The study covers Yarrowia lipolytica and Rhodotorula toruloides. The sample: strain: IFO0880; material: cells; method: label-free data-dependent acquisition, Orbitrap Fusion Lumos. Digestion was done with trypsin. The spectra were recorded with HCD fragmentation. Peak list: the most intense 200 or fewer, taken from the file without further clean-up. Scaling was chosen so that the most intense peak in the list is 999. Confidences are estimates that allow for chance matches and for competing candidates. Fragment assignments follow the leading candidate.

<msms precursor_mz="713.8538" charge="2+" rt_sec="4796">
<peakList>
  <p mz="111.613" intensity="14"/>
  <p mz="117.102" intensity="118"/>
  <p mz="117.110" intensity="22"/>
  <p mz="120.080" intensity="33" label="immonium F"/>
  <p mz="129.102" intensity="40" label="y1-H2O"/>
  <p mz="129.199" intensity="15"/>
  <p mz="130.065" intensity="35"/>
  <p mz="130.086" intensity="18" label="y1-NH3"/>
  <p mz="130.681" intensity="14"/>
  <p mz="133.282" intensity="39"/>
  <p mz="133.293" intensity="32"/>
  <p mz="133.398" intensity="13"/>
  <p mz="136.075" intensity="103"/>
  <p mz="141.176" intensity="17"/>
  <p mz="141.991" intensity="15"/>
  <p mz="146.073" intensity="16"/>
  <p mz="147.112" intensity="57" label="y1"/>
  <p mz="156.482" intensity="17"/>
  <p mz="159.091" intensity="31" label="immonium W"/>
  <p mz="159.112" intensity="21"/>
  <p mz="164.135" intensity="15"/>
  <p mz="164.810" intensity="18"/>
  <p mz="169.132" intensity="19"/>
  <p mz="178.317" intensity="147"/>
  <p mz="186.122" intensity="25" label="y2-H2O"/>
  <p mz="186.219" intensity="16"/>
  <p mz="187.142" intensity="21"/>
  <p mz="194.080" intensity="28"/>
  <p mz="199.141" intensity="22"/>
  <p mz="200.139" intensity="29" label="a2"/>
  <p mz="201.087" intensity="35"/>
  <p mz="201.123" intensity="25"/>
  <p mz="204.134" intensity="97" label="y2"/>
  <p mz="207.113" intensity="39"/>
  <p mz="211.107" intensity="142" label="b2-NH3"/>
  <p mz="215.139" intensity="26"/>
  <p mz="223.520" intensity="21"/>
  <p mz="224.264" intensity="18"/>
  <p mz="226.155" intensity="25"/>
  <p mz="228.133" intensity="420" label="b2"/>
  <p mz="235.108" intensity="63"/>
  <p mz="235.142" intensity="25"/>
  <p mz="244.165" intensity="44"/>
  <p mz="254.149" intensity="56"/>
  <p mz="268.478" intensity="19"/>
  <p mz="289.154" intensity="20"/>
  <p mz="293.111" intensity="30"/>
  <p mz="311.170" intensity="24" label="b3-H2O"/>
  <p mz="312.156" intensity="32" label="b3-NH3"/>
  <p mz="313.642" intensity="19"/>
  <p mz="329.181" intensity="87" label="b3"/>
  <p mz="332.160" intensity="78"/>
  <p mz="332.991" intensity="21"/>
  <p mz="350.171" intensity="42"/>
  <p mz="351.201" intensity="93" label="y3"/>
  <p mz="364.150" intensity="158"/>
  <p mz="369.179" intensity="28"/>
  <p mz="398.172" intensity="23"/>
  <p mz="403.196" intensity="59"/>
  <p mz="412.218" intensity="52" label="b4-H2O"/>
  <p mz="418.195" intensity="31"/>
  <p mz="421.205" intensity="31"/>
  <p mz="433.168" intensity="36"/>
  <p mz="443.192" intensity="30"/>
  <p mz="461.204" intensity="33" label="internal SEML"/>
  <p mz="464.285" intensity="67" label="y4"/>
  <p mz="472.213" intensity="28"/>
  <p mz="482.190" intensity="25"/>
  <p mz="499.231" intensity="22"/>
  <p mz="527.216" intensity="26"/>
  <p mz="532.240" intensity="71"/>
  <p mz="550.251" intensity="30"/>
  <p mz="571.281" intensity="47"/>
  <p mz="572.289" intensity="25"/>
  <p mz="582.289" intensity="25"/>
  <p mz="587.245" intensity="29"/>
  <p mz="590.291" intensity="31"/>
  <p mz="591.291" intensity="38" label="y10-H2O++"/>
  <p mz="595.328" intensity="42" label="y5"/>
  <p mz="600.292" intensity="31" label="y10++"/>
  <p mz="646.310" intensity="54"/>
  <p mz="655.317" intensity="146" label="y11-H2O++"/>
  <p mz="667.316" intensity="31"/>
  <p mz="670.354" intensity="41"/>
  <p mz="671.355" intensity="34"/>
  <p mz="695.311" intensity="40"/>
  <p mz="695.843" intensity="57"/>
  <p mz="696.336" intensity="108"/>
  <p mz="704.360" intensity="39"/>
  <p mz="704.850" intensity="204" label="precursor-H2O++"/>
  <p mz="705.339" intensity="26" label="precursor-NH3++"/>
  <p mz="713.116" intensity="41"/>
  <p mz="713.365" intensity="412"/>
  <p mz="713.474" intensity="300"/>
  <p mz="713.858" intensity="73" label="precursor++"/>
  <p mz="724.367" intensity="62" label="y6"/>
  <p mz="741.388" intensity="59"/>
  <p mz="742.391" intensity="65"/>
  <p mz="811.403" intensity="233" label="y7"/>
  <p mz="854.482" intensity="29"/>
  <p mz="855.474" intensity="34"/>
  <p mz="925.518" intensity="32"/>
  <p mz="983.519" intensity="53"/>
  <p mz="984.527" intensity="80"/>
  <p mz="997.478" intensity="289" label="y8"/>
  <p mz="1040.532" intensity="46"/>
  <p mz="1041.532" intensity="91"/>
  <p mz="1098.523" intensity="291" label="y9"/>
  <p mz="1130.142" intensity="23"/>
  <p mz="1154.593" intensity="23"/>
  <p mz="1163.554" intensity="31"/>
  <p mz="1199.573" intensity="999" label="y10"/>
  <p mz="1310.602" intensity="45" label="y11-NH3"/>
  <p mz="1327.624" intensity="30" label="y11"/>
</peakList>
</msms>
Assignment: VQTTWSEMLFGK
ID confidence: secure, 99%
Modified residues: none | Molecular formula: C65H99N15O19S | Error: -2.2 ppm | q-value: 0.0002 | Neutral mass: 1425.693 Da